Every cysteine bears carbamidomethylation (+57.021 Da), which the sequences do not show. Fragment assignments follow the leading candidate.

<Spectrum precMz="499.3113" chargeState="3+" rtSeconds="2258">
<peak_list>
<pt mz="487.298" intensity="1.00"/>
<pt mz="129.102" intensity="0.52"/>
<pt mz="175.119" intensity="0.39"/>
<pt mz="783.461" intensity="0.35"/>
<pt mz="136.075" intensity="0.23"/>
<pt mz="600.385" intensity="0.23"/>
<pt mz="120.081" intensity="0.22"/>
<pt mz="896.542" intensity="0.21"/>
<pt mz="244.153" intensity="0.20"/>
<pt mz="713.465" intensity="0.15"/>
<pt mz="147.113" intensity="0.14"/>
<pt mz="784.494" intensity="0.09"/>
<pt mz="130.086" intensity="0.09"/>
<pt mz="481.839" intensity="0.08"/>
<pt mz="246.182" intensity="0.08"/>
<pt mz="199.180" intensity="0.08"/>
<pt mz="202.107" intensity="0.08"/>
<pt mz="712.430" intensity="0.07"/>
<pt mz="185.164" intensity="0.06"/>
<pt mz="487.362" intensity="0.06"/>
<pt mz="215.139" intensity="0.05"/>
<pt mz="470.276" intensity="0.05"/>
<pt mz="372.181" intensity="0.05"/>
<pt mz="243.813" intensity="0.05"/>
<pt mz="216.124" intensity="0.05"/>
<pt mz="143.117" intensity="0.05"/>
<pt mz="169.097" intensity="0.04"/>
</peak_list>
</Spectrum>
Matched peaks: 175.12 -> y1; 244.15 -> y4²⁺; 470.28 -> y4-NH3; 487.30 -> y4; 600.39 -> y5; 712.43 -> b6; 713.47 -> y6; 783.46 -> b7; 784.49 -> y7; 896.54 -> b8
Potential peptides:
  KILEEVAIIPSKR (confidence 0.90)
PTMs: none
Molecular formula: C68H122N18O19
Monoisotopic mass: 1494.9134 Da
Error: -0.9 ppm
Bond coverage: 5 of 12
Precursor neutral mass: 1494.912 Da

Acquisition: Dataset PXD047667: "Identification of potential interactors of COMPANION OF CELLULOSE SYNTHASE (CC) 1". The sample originates from Arabidopsis thaliana. Conditions of this sample: material: seedlings; time: 10 days growth; medium: liquid half-strength Murashige and Skoog with 1% sucrose; extract: microsomal fraction, anti-GFP immunoprecipitation. The proteins underwent trypsin digestion. Spectra from Q Exactive HF, fragmentation method HCD.